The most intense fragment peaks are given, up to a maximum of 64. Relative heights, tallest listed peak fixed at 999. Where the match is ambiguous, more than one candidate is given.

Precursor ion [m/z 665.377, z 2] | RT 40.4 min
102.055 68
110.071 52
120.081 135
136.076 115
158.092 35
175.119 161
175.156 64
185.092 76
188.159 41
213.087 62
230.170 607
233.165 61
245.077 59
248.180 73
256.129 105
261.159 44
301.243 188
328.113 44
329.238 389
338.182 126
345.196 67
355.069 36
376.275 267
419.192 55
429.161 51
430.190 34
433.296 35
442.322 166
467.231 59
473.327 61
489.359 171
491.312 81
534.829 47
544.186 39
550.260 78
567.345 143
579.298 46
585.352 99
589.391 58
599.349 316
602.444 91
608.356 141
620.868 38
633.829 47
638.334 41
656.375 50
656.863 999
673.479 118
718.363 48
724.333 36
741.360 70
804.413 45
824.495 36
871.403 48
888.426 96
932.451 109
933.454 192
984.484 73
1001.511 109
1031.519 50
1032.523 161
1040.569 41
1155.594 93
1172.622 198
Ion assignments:
376.275,y1 +K(tmt)
489.359,y2 +L
602.444,y3 +L
673.479,y4 +A
213.087,b2 +DP
328.113,b3 +D
429.161,b4 +T
544.186,b5 +D
599.349,y9-NH3++
185.092,a2
656.375,prec-H2O++
656.863,prec-NH3++
230.170,cleaved tag
Peptide matches:
1) DPDTDLALLK(tmt), 0.99
Modifications: a TMT 6/10/11-plex tag on K10
Elemental formula: C56[13C]4H101N12[15N]O20
Bonds covered: 8 of 9
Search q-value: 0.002
From protein: Probable periplasmic serine endoprotease DegP-like (DQK91_11640, A0A6P1ZI47)
Location: 139-148
Taxon: Oceanidesulfovibrio marinus
Neutral mass: 1328.739 Da

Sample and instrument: The sample was taken from Oceanidesulfovibrio marinus. Sample conditions: run type: fraction series; strain: CS1; material: cells. The sample was digested using trypsin. The mass spectrometer used was Q Exactive Plus, with HCD as the fragmentation method.